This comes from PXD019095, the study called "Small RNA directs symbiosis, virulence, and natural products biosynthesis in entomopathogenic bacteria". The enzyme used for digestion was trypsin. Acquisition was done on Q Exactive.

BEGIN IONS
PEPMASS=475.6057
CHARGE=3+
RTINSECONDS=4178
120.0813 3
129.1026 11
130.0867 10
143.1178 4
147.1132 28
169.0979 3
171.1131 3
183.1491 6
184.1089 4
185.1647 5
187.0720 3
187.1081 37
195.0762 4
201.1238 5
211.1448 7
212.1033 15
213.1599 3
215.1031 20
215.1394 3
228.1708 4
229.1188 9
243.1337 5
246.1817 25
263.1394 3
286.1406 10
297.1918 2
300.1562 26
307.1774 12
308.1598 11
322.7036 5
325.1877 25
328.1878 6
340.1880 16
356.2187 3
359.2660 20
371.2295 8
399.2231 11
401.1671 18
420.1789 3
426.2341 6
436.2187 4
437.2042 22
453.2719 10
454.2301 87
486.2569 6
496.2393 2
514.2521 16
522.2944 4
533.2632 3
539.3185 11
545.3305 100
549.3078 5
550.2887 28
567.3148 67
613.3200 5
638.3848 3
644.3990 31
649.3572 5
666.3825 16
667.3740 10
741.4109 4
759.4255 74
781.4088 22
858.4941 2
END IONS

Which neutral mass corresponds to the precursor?
Neutral mass = 3 × (m/z − 1.00728) = 1423.795 Da.

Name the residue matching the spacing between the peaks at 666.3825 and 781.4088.
The spacing of 115.0263 matches aspartate (D), whose residue mass is 115.0269.

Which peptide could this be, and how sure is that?
NPLELVDVADLVK
ID confidence: firm
Next best: none found

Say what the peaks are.
129.1026 [y1-H2O] | 130.0867 [y1-NH3] | 143.1178 [int(VA-CO)] | 147.1132 [y1] | 171.1131 [int(VA)] | 183.1491 [int(PL-CO)] | 184.1089 [a2] | 185.1647 [int(LV-CO)] | 187.0720 [int(AD)] | 187.1081 [int(VD-CO)] | 195.0762 [b2-NH3] | 201.1238 [int(DL-CO)] | 211.1448 [int(PL)] | 212.1033 [b2] | 213.1599 [int(LV)] | 215.1031 [int(VD)] | 215.1394 [int(LE-CO)] | 228.1708 [y2-H2O] | 229.1188 [int(DL)] | 243.1337 [int(LE)] | 246.1817 [y2] | 286.1406 [int(DVA)] | 297.1918 [a3] | 300.1562 [int(ADL)] | 307.1774 [b3-H2O] | 308.1598 [b3-NH3] | 322.7036 [y6++] | 325.1877 [b3] | 328.1878 [int(LVD)] | 340.1880 [int(PLE)] | 356.2187 [int(LEL)] | 359.2660 [y3] | 399.2231 [int(VADL)] | 401.1671 [int(DVAD)] | 426.2341 [a4] | 436.2187 [b4-H2O] | 437.2042 [b4-NH3] | 453.2719 [int(PLEL)] | 454.2301 [b4] | 539.3185 [a5] | 545.3305 [y5] | 549.3078 [b5-H2O] | 550.2887 [b5-NH3] | 567.3148 [b5] | 638.3848 [a6] | 644.3990 [y6] | 649.3572 [b6-NH3] | 666.3825 [b6] | 667.3740 [int(PLELVD)] | 741.4109 [y7-H2O] | 759.4255 [y7] | 781.4088 [b7] | 858.4941 [y8]

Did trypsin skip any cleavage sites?
No missed sites.

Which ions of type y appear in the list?
y1, y2, y3, y5, y6, y7 and y8.

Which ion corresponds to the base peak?
The peak at m/z 545.3305 belongs to y5, i.e. the last 5 residues (ADLVK), charge 1+.